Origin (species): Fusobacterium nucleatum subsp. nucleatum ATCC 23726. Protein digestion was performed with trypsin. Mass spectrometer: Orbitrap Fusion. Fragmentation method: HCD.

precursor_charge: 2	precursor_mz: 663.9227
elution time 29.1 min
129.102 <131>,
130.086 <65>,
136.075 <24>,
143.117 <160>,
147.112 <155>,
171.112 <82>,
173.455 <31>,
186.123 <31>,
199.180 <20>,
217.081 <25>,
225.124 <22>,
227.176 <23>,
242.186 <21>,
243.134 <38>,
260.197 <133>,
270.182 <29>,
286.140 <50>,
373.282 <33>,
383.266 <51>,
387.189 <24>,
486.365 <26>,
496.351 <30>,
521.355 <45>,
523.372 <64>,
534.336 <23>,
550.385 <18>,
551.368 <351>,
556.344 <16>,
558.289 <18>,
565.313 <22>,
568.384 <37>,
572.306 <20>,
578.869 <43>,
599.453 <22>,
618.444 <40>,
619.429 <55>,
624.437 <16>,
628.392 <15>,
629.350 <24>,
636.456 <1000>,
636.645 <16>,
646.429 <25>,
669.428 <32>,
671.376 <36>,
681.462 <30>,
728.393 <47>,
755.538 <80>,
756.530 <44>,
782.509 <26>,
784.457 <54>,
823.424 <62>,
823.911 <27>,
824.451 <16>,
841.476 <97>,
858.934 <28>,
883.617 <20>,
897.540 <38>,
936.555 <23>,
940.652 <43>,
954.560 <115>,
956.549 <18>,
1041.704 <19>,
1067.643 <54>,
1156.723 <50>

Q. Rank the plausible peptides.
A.
#1 AVDTGKGVLLIIK | 0.99

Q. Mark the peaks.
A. y1 = 147.11, y2 = 260.20, y3 = 373.28, y4 = 486.37, y5 = 599.45, y7 = 755.54, y9 = 940.65, y10 = 1041.70, y10++ = 521.36, y11 = 1156.72, y11++ = 578.87, b2 = 171.11, b3 = 286.14, b4 = 387.19, b6 = 572.31, b8 = 728.39, b9 = 841.48, b10 = 954.56, b11 = 1067.64, y1-H2O = 129.10, y1-NH3 = 130.09, y2-H2O = 242.19, b9-NH3 = 824.45, b10-H2O = 936.56, a2 = 143.12, internal GVL = 270.18, internal GVLL = 383.27

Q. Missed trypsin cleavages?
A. 1, namely after K6.

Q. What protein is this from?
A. phosphoenolpyruvate--glycerone phosphotransferase (dhaK, D5RCT7), residues 92 to 104.

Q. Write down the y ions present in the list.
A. y1, y2, y3, y4, y5, y7, y9, y10 and y11.